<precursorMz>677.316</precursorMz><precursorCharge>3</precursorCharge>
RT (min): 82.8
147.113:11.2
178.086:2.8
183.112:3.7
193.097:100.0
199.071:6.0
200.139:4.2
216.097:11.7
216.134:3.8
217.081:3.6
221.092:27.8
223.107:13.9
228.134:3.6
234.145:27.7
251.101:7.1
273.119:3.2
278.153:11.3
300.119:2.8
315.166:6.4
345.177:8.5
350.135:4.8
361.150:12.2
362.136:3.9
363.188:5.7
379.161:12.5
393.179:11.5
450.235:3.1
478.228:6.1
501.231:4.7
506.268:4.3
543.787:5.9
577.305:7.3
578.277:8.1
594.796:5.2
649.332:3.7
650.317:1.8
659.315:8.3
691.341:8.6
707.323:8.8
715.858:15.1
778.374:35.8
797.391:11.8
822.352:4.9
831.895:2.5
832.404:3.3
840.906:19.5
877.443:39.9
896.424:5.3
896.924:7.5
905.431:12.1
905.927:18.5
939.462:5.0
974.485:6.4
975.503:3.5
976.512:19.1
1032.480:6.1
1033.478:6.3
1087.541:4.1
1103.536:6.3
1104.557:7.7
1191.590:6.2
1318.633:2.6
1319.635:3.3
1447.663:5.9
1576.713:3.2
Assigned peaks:
147.11: y1+
234.15: y2+
363.19: y3+
578.28: y5+
707.32: y6+
822.35: y7+
1032.48: y9+
594.80: y10++
659.32: y11++
715.86: y12++
797.39: y13++
840.91: y14++
905.43: y15++
221.09: b2+
350.14: b3+
216.13: y2-H2O+
345.18: y3-H2O+
650.32: y11-H2O++
831.90: y14-H2O++
896.42: y15-H2O++
896.92: y15-NH3++
193.10: a2+
199.07: int. ES-H2O
216.10: int. SQ
217.08: int. ES
832.40: y14-H2O++ isotope
905.93: y15++ isotope
1033.48: y9+ isotope
Peptide: GYESYLERPIDESQESK
Reliability: 0.99
PTMs: none; Formula: C87H132N22O34; Monoisotopic mass: 2028.9276 Da; Explained intensity: 55%; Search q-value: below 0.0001; Stretches of unproven order: G1-Y2, P9-I10, S13-Q14
Likely interfering peptide: YSQVVSNALDMK/2 at m/z 677.84, with b2+ 251.10, y2+ 278.15, b3+ 379.16, y3+ 393.18, b4+ 478.23, y4+ 506.27, y5+ 577.31, y6+ 691.34, b7+ 778.37, y8+ 877.44, y9+ 976.51

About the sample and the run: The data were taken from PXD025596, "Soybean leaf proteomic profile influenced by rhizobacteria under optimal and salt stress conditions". Organism(s): Glycine max. Sample details: material: leaf; setting: growth chamber, vermiculite; time: 28 days after planting. Protein digestion was performed with trypsin. The spectra were recorded on Q Exactive HF.